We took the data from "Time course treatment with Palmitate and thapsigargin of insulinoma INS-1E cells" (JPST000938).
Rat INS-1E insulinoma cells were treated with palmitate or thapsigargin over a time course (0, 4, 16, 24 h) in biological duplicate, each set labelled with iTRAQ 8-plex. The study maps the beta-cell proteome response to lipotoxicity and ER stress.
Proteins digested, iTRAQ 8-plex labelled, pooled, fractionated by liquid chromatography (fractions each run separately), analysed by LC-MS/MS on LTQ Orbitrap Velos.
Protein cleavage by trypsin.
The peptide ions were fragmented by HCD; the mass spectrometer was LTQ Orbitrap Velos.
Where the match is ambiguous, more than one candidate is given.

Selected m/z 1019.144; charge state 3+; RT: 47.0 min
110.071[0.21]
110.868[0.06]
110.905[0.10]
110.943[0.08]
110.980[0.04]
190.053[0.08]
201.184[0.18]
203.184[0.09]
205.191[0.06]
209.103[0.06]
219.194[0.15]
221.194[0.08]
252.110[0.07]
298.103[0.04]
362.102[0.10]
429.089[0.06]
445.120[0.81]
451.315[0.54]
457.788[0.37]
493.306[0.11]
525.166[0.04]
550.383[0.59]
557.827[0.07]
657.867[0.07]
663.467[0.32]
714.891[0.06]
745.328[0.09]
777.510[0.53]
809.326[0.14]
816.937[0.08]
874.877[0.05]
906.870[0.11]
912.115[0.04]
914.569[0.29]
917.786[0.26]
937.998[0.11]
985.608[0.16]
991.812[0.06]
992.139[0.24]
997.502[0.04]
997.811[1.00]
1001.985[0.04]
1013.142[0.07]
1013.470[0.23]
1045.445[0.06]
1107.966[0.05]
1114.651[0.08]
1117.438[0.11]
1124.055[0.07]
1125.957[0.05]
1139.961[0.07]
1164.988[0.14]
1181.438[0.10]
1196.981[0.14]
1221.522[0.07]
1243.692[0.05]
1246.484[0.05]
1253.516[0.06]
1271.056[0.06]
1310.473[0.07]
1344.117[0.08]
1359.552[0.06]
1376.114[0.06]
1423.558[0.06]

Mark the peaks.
{"451.315": "y1+ +K(itraq8)", "550.383": "y2+ +V", "663.467": "y3+ +I", "777.510": "y4+ +N", "914.569": "y5+ +H", "457.788": "y5++", "985.608": "y6+ +A", "493.306": "y6++", "1114.651": "y7+ +E", "557.827": "y7++", "1243.692": "y8+ +E", "657.867": "y9++ +A", "714.891": "y10++ +N", "816.937": "y12++ +GF", "937.998": "y14++ +EI", "1124.055": "y17++ +PC(cam)D", "917.786": "y21+++", "190.053": "b1+ +(ac)-M(ox)", "362.102": "b3+ +DG", "525.166": "b4+ +Y", "809.326": "b6+ +QR", "1181.438": "b9+ +PC(cam)D", "1310.473": "b10+ +E", "1423.558": "b11+ +I", "906.870": "b15++", "1139.961": "b19++", "1196.981": "b20++ +N", "1253.516": "b21++ +I", "298.103": "b3-CH4SO+", "745.328": "b6-CH4SO+", "1117.438": "b9-CH4SO+", "1246.484": "b10-CH4SO+", "1359.552": "b11-CH4SO+", "997.811": "prec-CH4SO+++", "1013.142": "prec-H2O+++", "1013.470": "prec-NH3+++", "209.103": "AH internal", "252.110": "HN internal", "110.071": "immonium H"}

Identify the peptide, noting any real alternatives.
(ac)-M(ox)DGYQRPC(cam)DEIGFNAEEAHNIVK(itraq8) - 99%